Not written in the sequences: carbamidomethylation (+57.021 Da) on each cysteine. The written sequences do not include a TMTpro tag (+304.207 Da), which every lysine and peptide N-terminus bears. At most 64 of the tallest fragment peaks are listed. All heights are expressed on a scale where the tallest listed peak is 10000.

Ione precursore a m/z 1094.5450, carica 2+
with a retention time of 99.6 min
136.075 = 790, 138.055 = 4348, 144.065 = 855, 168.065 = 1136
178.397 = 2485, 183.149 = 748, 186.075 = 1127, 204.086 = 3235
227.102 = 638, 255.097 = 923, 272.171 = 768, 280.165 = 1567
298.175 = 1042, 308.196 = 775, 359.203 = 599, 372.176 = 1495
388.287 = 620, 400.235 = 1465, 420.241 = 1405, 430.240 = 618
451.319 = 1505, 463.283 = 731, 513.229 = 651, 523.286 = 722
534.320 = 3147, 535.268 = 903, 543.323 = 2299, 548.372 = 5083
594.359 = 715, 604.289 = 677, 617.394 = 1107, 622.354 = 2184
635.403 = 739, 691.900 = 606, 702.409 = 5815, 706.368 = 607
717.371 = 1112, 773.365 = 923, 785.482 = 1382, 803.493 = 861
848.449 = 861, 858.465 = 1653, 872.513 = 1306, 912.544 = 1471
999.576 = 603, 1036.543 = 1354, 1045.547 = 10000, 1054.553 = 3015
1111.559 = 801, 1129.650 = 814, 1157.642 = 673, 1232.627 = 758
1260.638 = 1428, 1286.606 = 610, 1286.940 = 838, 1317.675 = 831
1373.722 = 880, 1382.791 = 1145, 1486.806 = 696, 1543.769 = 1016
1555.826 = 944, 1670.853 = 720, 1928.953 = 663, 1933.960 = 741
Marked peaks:
359.203: y3
420.241: b1
430.240: y4
535.268: b2
543.323: y5
604.289: b3-H3PO4
717.371: b4-H3PO4
858.465: y8
1045.547: precursor-H3PO4++
1232.627: b9-H3PO4
1260.638: y12
1373.722: y13
1486.806: y14
1555.826: y15-H3PO4
1670.853: y16-H3PO4
Plausible peptides:
* DDS(+79.97)IISSLDVTDIAPSR	90%
Mods: phosphorylation on S3; Intensity explained: 27%; Bond coverage: 9 of 16; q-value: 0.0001; Source protein: DNA repair protein XRCC4 (XRCC4, Q13426); Taxon: Homo sapiens; Residues the ladder does not order: S6-D9, V10-D12, P15-R17

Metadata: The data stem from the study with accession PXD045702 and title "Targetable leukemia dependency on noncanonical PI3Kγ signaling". Sample from Homo sapiens. The protease used was trypsin. The spectra come from Orbitrap Fusion Lumos, and fragmentation was by HCD.